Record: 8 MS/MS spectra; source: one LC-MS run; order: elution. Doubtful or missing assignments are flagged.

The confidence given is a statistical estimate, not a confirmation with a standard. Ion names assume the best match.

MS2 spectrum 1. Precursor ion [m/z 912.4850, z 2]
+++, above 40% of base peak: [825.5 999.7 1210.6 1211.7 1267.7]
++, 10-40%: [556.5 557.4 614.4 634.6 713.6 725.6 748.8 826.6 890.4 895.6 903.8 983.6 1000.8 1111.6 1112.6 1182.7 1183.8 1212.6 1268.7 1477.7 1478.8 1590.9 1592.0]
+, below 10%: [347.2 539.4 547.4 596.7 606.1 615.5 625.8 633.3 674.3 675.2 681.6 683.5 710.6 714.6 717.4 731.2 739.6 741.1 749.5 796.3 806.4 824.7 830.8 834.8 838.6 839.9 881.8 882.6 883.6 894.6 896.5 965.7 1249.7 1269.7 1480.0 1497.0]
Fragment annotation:
- y(3), 347.2
- y(6), 614.4
- y(7), 713.6
- y(10), 999.7
- y(14), 1497.0
- y(16)^2, 834.8
- b(6), 710.6
- b(7), 825.5
- b(9), 983.6
- b(10), 1111.6
- b(10)^2, 556.5
- b(11), 1210.6
- b(12), 1267.7
- b(12)^2, 634.6
- b(14), 1477.7
- b(14)^2, 739.6
- b(15), 1590.9
- y(5)-18, 539.4
- b(9)-18, 965.7
- b(12)-18, 1249.7
- a(11), 1182.7
- parent-18^2, 903.8
- y(6) 13C, 615.5
- y(7) 13C, 714.6
- b(7) 13C, 826.6
- y(10) 13C, 1000.8
- b(10) 13C, 1112.6
- b(11) 13C, 1211.7
- b(12) 13C, 1268.7
- b(15) 13C, 1592.0
Ranking:
1. (cam)-VGNPREDGTQVGPIISK: likely

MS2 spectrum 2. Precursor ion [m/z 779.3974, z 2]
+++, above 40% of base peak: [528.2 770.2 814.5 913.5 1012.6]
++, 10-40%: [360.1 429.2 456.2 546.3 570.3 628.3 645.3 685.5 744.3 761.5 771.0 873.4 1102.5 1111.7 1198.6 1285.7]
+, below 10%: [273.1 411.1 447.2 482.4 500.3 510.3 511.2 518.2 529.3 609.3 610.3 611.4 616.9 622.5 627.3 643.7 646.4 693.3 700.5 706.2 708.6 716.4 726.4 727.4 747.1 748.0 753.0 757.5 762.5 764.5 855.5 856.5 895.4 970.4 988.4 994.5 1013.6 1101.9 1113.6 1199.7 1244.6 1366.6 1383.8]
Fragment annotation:
- y(4), 456.2
- y(5), 570.3
- y(6), 685.5
- y(7), 814.5
- y(8), 913.5
- y(9), 1012.6
- y(10), 1111.7
- y(11), 1198.6
- y(12), 1285.7
- b(2), 273.1
- b(3), 360.1
- b(4), 447.2
- b(5), 546.3
- b(6), 645.3
- b(7), 744.3
- b(8), 873.4
- b(9), 988.4
- b(10), 1102.5
- b(13), 1383.8
- y(8)-18, 895.4
- y(9)-18, 994.5
- b(4)-18, 429.2
- b(5)-18, 528.2
- b(6)-18, 627.3
- b(6)-17, 628.3
- b(7)-18, 726.4
- b(7)-17, 727.4
- b(8)-18, 855.5
- b(9)-18, 970.4
- b(13)-17, 1366.6
- a(5), 518.2
- a(7), 716.4
- parent-18^2, 770.2
- b(6) 13C, 646.4
- y(9) 13C, 1013.6
Ranking:
1. (cam)-TNSSVVVEDNPAIR: very likely

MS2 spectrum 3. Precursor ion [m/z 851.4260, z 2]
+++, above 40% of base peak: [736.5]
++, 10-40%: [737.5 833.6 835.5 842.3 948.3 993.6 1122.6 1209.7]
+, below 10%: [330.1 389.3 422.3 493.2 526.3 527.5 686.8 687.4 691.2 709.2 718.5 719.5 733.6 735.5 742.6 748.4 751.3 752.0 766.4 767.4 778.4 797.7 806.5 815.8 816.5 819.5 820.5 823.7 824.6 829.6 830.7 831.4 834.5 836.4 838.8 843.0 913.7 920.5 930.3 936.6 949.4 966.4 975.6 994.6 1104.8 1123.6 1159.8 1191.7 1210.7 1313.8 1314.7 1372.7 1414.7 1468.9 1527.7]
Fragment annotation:
- y(3), 389.3
- y(4), 526.3
- y(6), 736.5
- y(7), 835.5
- y(8), 936.6
- y(9), 993.6
- y(10), 1122.6
- y(11), 1209.7
- y(12), 1372.7
- y(13)^2, 751.3
- b(3), 330.1
- b(4), 493.2
- b(6), 709.2
- b(7), 766.4
- b(9), 966.4
- b(12), 1313.8
- b(13), 1414.7
- b(14), 1527.7
- y(6)-18, 718.5
- y(9)-18, 975.6
- y(11)-18, 1191.7
- b(6)-18, 691.2
- b(7)-18, 748.4
- b(9)-18, 948.3
- parent-18^2, 842.3
- y(4) 13C, 527.5
- y(6) 13C, 737.5
- y(7) 13C, 836.4
- y(9) 13C, 994.6
- y(10) 13C, 1123.6
- y(11) 13C, 1210.7
- b(12) 13C, 1314.7
Ranking:
1. AEQ(deam)YSEGTVPLHTLR: near certain

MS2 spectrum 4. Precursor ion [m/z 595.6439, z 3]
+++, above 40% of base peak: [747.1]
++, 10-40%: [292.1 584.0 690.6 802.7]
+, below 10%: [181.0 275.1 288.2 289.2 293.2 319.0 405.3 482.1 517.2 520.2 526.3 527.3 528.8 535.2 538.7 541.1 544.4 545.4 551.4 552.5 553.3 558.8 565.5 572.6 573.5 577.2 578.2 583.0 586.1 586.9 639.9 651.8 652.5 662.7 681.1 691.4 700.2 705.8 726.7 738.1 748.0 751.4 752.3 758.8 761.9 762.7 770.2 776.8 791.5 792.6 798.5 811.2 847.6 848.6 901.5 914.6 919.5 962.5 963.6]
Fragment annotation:
- y(4), 553.3
- y(5), 652.5
- y(6), 751.4
- y(7), 914.6
- y(10)^2, 639.9
- y(11)^2, 690.6
- y(12)^2, 747.1
- y(13)^2, 811.2
- b(2), 292.1
- b(3), 405.3
- y(12)-18^2, 738.1
- b(2)-17, 275.1
- y(6) 13C, 752.3
Ranking:
1. YQLTNLHYVVQSYR with an M+1 precursor: near certain

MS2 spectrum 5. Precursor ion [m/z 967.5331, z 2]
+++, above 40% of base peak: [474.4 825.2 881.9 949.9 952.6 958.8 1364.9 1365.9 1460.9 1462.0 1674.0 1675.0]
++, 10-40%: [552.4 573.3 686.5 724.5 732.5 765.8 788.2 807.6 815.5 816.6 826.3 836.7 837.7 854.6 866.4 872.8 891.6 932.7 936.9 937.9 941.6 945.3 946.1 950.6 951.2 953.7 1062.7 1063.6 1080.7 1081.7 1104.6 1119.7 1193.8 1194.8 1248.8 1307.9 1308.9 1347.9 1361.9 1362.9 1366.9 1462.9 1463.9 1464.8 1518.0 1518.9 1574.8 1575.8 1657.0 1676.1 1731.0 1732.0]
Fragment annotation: no assignments
Ranking: no reliable match

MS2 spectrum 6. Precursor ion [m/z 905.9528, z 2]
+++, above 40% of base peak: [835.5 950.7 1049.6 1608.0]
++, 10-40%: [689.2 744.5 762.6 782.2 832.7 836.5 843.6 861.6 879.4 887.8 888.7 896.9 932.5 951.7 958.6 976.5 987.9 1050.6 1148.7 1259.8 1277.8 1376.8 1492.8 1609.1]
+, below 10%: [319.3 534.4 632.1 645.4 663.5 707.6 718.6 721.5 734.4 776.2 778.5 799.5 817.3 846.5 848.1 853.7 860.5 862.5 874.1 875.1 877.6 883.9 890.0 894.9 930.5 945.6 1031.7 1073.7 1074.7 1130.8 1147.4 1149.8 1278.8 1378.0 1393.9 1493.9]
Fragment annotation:
- y(3), 319.3
- y(6), 721.5
- y(7), 778.5
- y(8), 835.5
- y(9), 950.7
- y(10), 1049.6
- y(11), 1148.7
- y(12), 1277.8
- y(13), 1376.8
- y(13)^2, 689.2
- y(15)^2, 782.2
- y(16)^2, 832.7
- b(5), 534.4
- b(6), 663.5
- b(7), 762.6
- b(8), 861.6
- b(9), 976.5
- b(13), 1393.9
- b(14), 1492.8
- b(15), 1608.0
- y(10)-18, 1031.7
- y(11)-18, 1130.8
- y(12)-18, 1259.8
- b(6)-18, 645.4
- b(7)-18, 744.5
- b(8)-18, 843.6
- b(9)-18, 958.6
- a(7), 734.4
- parent-18^2, 896.9
- y(8) 13C, 836.5
- b(8) 13C, 862.5
- y(9) 13C, 951.7
- y(10) 13C, 1050.6
- y(11) 13C, 1149.8
- y(12) 13C, 1278.8
- y(13) 13C, 1378.0
- b(14) 13C, 1493.9
- b(15) 13C, 1609.1
Ranking:
1. FTGEVEVVDGGFRVN(deam)GK: near certain

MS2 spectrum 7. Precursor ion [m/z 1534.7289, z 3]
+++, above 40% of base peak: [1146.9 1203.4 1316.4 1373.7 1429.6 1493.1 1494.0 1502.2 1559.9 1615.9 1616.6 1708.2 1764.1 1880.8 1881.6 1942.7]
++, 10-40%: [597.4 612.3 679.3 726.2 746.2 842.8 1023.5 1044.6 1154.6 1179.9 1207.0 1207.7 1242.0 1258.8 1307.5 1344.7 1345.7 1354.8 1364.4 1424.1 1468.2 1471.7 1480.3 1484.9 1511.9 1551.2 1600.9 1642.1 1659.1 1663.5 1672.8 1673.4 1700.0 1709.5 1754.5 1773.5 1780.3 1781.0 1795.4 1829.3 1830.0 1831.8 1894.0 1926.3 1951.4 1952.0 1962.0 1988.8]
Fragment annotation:
- y(6), 679.3
- y(7), 842.8
- y(9), 1044.6
- y(11), 1344.7
- y(17), 1942.7
- y(24)^2, 1373.7
- y(26)^2, 1502.2
- y(27)^2, 1559.9
- y(28)^2, 1616.6
- y(29)^2, 1672.8
- y(30)^2, 1708.2
- y(32)^2, 1829.3
- y(33)^2, 1894.0
- y(34)^2, 1951.4
- y(38)^3, 1468.2
- b(11), 1258.8
- b(13), 1484.9
- b(31)^2, 1780.3
- b(33)^2, 1880.8
- b(12)-17, 1354.8
- b(20)-18^2 or y(20)^2, 1146.9
- y(11) 13C, 1345.7
Ranking:
1. LSDEQENEIEALLDQENPELPRPVGN(deam)DIVHYSDYFEGAQK: toss-up
2. LSDEQENEIEALLDQEN(deam)PELPRPVGNDIVHYSDYFEGAQK: long shot
Localization is not certain.

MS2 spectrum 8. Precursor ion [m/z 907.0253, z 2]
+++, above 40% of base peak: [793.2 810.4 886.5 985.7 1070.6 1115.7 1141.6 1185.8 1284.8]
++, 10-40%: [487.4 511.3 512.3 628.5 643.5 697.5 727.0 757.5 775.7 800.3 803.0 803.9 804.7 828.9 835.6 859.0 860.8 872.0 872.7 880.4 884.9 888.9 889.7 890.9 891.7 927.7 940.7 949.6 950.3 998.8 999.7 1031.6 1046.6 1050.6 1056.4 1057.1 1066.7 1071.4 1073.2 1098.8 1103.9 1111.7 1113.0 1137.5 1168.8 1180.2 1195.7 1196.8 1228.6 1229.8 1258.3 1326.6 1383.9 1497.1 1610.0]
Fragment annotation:
- y(5), 487.4
- y(7), 643.5
- y(8), 757.5
- y(9), 886.5
- y(10), 985.7
- y(11), 1098.8
- y(12), 1185.8
- y(13), 1284.8
- b(6), 628.5
- b(9), 927.7
- b(14), 1383.9
- b(16), 1610.0
- b(5)-18, 511.3
- b(7)-18, 697.5
Ranking:
1. (cam)-LGTSIVSIVENGVGLLGK: toss-up

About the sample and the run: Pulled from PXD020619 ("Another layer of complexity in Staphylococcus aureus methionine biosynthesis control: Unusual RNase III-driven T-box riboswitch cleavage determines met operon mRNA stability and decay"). The sample originates from Staphylococcus aureus subsp. aureus str. Newman. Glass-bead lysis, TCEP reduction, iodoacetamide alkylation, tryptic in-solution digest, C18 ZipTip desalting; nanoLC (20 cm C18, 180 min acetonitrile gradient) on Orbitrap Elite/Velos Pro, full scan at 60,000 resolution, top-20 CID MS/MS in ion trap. Sample details: strain: Newman; material: cells; medium: chemically defined medium without methionine; treatment: methionine addition after methionine deprivation; dose: 10 mM methionine; time: 240 min after methionine addition; method: Orbitrap Elite, label-free. Digestion enzyme: trypsin. Fragmentation technique: CID. Low-resolution MS/MS; allow 0.5 m/z on fragment masses.